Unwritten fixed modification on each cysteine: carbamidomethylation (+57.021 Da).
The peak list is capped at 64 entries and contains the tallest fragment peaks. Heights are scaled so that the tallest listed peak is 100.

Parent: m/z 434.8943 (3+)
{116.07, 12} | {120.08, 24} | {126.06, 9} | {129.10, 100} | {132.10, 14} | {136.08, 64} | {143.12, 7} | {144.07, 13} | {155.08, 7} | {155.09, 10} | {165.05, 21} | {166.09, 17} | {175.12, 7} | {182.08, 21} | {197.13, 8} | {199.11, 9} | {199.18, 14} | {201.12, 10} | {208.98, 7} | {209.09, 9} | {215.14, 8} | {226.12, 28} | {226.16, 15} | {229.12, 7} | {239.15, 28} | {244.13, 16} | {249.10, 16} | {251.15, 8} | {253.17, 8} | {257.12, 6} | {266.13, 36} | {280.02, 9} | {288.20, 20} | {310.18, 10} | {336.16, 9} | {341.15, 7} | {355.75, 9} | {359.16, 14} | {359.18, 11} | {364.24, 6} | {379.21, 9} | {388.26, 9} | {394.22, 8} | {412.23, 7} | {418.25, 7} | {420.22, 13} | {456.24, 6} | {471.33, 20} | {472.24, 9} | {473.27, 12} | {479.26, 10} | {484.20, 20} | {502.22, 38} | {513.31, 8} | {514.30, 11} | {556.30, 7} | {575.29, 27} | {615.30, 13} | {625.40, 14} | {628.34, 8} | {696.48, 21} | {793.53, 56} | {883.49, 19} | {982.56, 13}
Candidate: [+42.0106]-TDKDLLHQKY (confidence 99%)
Modified residues: acetylation on the N-terminus; Molecular formula: C58H91N15O19; Mass error: -0.4 ppm; Matched intensity: 28%; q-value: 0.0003; Observed mass: 1301.661 Da; Order not fixed by the main ion series: D2-D4, H7-Q8
Assigned peaks:
{116.07, 12} [a1] | {120.08, 24} [?] | {126.06, 9} [?] | {129.10, 100} [?] | {132.10, 14} [?] | {136.08, 64} [immonium Y] | {143.12, 7} [?] | {144.07, 13} [b1] | {155.08, 7} [?] | {155.09, 10} [?] | {165.05, 21} [?] | {166.09, 17} [?] | {175.12, 7} [?] | {182.08, 21} [y1] | {197.13, 8} [?] | {199.11, 9} [?] | {199.18, 14} [?] | {201.12, 10} [?] | {208.98, 7} [?] | {209.09, 9} [?] | {215.14, 8} [?] | {226.12, 28} [?] | {226.16, 15} [?] | {229.12, 7} [?] | {239.15, 28} [?] | {244.13, 16} [?] | {249.10, 16} [?] | {251.15, 8} [?] | {253.17, 8} [?] | {257.12, 6} [?] | {266.13, 36} [?] | {280.02, 9} [?] | {288.20, 20} [?] | {310.18, 10} [y2] | {336.16, 9} [?] | {341.15, 7} [?] | {355.75, 9} [?] | {359.16, 14} [internal DKD] | {359.18, 11} [?] | {364.24, 6} [internal LLH] | {379.21, 9} [internal LHQ] | {388.26, 9} [?] | {394.22, 8} [internal HQK] | {412.23, 7} [?] | {418.25, 7} [?] | {420.22, 13} [y3-H2O] | {456.24, 6} [?] | {471.33, 20} [?] | {472.24, 9} [internal DKDL] | {473.27, 12} [?] | {479.26, 10} [internal DLLH] | {484.20, 20} [b4-H2O] | {502.22, 38} [b4] | {513.31, 8} [?] | {514.30, 11} [?] | {556.30, 7} [?] | {575.29, 27} [y4] | {615.30, 13} [b5] | {625.40, 14} [?] | {628.34, 8} [?] | {696.48, 21} [?] | {793.53, 56} [?] | {883.49, 19} [?] | {982.56, 13} [?]

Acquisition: Sample origin: Caenorhabditis elegans. The sample: strain: syp-4::ha(ie29); gfp::cosa-1(meIs8); genotype: HA-tagged SYP-4, GFP-tagged COSA-1; material: meiotic nuclei from germline; time: young adult (48 hours after L1); medium: peptone-enriched nematode growth medium with E. coli OP50; treatment: bait: anti-HA antibody (SYP-4::HA); extract: anti-HA immunoprecipitation, in-gel digestion. Digestion of the proteins employed chymotrypsin.